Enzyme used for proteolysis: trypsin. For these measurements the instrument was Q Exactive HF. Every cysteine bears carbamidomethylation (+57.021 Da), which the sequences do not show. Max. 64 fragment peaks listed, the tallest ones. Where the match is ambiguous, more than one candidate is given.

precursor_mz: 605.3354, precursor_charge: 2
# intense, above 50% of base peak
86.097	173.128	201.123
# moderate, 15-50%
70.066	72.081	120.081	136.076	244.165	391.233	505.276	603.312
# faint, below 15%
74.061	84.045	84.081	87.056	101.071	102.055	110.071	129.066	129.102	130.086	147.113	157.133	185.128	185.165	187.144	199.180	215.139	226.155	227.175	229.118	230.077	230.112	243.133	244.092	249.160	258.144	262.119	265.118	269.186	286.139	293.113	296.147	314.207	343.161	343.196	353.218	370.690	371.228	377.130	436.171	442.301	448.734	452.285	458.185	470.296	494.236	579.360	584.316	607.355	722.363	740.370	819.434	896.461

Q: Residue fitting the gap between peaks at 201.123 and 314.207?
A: Measured gap 113.084 versus residue mass 113.084: a match to leucine or isoleucine (L/I).

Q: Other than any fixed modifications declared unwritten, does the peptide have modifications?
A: No, there is none to report.

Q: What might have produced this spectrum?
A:
#1 SLLGVHPDFPK, confident

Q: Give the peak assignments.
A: imm P = 70.066 | imm V = 72.081 | imm K-NH3 = 84.081 | imm L/I = 86.097 | imm H = 110.071 | imm F = 120.081 | y_1-H2O = 129.102 | y_1-NH3 = 130.086 | y_1 = 147.113 | a_2 = 173.128 | internal LL-CO = 199.180 | b_2 = 201.123 | y_2-H2O = 226.155 | internal LL = 227.175 | y_2 = 244.165 | b_3 = 314.207 | b_4-H2O = 353.218 | y_6²⁺ = 370.690 | b_4 = 371.228 | y_3 = 391.233 | a_5 = 442.301 | y_8²⁺ = 448.734 | b_5-H2O = 452.285 | b_5 = 470.296 | y_9²⁺ = 505.276 | a_6 = 579.360 | y_5 = 603.312 | b_6 = 607.355 | y_6-H2O = 722.363 | y_6 = 740.370 | b_8 = 819.434 | y_8 = 896.461

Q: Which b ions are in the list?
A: b2, b3, b4, b5, b6 and b8.